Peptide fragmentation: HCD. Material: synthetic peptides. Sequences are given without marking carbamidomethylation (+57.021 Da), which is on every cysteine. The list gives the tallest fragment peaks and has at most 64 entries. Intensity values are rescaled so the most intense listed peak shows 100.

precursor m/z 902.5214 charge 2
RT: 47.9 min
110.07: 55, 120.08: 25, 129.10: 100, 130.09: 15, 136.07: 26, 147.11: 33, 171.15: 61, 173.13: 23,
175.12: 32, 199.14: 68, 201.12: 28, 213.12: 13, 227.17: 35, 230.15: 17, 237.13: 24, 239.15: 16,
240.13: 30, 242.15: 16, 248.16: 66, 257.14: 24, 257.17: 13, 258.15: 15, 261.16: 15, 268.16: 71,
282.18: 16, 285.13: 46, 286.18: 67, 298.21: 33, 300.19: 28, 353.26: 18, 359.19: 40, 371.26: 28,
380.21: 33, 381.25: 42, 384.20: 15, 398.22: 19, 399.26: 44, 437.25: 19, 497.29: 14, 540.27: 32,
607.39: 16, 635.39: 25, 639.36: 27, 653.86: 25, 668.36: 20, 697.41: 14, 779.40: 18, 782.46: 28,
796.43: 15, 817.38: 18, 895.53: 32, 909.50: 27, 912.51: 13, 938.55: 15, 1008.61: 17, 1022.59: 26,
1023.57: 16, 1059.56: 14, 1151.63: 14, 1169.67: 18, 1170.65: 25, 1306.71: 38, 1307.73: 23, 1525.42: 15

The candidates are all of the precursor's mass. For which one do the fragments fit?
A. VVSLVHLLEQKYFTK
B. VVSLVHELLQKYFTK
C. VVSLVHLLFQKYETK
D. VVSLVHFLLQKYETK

D, peptide VVSLVHFLLQKYETK. The matched b and y ions number 9 for A, 9 for B, 13 for C and 17 for D.

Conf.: 99%
Labelled peaks:
110.07: immonium H
120.08: immonium F
129.10: y1-H2O
130.09: y1-NH3
136.07: immonium Y
147.11: y1
171.15: a2
173.13: int(SL-CO)
199.14: b2
201.12: int(SL)
227.17: int(LL)
230.15: y2-H2O
237.13: int(VH)
242.15: int(LQ)
248.16: y2
257.14: int(HF-CO)
261.16: int(FL)
268.16: b3-H2O
282.18: int(VSL-H2O)
285.13: int(HF)
286.18: b3
300.19: int(VSL)
359.19: y3-H2O
371.26: a4
381.25: b4-H2O
384.20: int(VHF)
398.22: int(HFL)
399.26: b4
437.25: int(SLVH)
497.29: int(LVHF)
540.27: y4
607.39: a6
635.39: b6
653.86: y10++
668.36: y5
779.40: y6-NH3
782.46: b7
796.43: y6
895.53: b8
909.50: y7
1008.61: b9
1022.59: y8
1151.63: y9-H2O
1169.67: y9
1306.71: y10